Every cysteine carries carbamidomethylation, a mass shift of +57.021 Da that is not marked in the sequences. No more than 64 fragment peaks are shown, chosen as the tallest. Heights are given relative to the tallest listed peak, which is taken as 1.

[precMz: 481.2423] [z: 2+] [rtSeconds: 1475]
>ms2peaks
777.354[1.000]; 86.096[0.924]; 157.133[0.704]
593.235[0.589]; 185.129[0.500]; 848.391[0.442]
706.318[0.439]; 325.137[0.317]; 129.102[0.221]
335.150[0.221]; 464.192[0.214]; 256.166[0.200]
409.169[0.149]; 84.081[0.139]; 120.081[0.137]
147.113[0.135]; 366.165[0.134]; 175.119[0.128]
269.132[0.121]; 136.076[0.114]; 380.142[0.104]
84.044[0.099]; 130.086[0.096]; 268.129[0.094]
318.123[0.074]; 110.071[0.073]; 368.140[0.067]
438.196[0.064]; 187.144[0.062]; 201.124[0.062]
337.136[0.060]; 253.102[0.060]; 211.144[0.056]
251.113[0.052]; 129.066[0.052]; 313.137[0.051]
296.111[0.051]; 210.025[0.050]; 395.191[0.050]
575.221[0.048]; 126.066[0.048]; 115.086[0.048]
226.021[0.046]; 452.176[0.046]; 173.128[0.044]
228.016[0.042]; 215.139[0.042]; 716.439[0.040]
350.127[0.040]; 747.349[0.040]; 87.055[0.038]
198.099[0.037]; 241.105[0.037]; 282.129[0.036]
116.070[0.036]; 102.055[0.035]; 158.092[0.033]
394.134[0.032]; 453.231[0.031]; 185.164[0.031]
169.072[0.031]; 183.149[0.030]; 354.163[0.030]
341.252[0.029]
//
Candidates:
1) LAALEECR | 99%
Formula: C39H68N12O14S; Share of listed intensity explained: 62%; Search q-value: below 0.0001; Protein: Uncharacterized protein (KIW84_033081, A0A9D4XV02); Location: 602-609; Organism: Pisum sativum
Peak identities:
mz,ion
175.119,y1 +R
335.150,y2 +C
464.192,y3 +E
593.235,y4 +E
706.318,y5 +L
777.354,y6 +A
848.391,y7 +A
185.129,b2 +LA
256.166,b3 +A
158.092,y1-NH3
318.123,y2-NH3
575.221,y4-H2O
157.133,a2
84.044,imm E-H2O
86.096,imm L/I
102.055,imm E

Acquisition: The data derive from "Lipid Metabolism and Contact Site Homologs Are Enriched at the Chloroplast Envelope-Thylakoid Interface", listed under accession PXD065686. organism=Lathyrus oleraceus. The sample: material: chloroplast membrane fraction; extract: sucrose gradient membrane fraction, in-gel tryptic digest. Protease: trypsin. MS used: Orbitrap Eclipse.